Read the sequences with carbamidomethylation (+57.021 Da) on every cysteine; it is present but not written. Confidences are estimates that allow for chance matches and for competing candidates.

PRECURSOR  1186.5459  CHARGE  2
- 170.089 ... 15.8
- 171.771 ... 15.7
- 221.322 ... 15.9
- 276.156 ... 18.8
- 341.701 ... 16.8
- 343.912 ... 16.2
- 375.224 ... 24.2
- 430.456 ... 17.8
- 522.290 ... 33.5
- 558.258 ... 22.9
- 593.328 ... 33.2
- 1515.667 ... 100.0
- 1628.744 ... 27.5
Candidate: VNTNEWLDSDQYWQAFVEK - good
Modified residues: none | Calculated monoisotopic mass: 2371.0757 Da | Intensity explained: 73% | Cleavages seen: 7 of 18 | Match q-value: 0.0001
Marked peaks:
* 276.156 = y2
* 375.224 = y3
* 522.290 = y4
* 593.328 = y5
* 1515.667 = y12
* 1628.744 = y13
* 558.258 = b5

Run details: The analysed material came from Toxoplasma gondii GT1. The digesting enzyme was trypsin. Spectrometer: Q Exactive Plus.